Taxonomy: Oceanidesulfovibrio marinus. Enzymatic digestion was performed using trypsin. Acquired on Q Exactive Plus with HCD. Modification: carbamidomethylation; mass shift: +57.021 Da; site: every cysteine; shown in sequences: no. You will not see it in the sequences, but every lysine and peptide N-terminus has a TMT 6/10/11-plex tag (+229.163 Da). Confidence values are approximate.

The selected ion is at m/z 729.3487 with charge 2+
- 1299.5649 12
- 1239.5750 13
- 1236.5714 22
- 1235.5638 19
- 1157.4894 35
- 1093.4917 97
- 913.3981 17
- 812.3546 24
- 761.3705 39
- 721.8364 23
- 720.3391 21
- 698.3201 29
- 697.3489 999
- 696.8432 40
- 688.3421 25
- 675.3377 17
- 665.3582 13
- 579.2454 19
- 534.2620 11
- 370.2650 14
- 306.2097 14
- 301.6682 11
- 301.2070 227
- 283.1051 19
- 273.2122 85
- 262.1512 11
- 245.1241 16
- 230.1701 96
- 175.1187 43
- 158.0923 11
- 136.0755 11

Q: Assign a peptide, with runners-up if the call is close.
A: APM[Oxidation]TDYGNTSR 99%

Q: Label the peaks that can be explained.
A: 175.1187: y1 +R, 262.1512: y2 +S, 534.2620: y5 +GNT, 812.3546: y7 +DY, 913.3981: y8 +T, 1157.4894: y10 +PM[Oxidation], 579.2454: y10^2, 301.2070: b1 +A, 761.3705: b5, 158.0923: y1-NH3, 245.1241: y2-NH3, 1093.4917: y10-CH4SO, 273.2122: a1, 370.2650: a2, 697.3489: precursor-CH4SO^2, 720.3391: precursor-H2O^2, 136.0755: imm Y, 230.1701: whole tag

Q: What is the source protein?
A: Nickel-dependent lactate racemase (larA, A0A6P1ZLZ9), residues 137 to 147.